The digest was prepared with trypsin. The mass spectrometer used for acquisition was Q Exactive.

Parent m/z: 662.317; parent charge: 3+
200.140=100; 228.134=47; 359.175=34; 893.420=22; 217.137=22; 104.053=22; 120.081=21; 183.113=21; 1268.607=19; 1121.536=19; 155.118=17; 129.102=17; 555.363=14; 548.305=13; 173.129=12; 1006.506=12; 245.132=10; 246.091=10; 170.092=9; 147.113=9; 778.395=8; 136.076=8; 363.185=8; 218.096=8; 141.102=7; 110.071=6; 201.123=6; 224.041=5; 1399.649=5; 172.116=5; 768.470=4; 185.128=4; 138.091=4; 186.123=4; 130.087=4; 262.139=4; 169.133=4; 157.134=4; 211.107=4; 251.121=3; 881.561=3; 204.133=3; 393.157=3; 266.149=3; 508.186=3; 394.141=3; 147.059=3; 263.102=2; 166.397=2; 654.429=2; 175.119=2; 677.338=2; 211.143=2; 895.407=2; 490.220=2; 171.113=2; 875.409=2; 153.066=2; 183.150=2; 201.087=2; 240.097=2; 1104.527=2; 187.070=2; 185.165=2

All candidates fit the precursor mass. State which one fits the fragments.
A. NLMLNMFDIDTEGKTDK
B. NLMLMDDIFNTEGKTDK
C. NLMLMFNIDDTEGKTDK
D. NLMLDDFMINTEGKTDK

Result: A, NLMLNMFDIDTEGKTDK. The matched b and y ions number 12 for A, 8 for B, 10 for C and 8 for D.

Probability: 99%
Identified fragments: 147.113 -> y1, 262.139 -> y2, 363.185 -> y3, 548.305 -> y5, 778.395 -> y7, 893.420 -> y8, 1006.506 -> y9, 1121.536 -> y10, 1268.607 -> y11, 1399.649 -> y12, 228.134 -> b2, 359.175 -> b3, 129.102 -> y1-H2O, 130.087 -> y1-NH3, 875.409 -> y8-H2O, 211.107 -> b2-NH3, 200.140 -> a2, 186.123 -> int GK, 187.070 -> int EG, 217.137 -> int LM-CO, 218.096 -> int NM-CO, 245.132 -> int LM, 246.091 -> int NM, 263.102 -> int FD, 393.157 -> int NMF, 394.141 -> int MFD, 508.186 -> int NMFD, 104.053 -> immonium M, 120.081 -> immonium F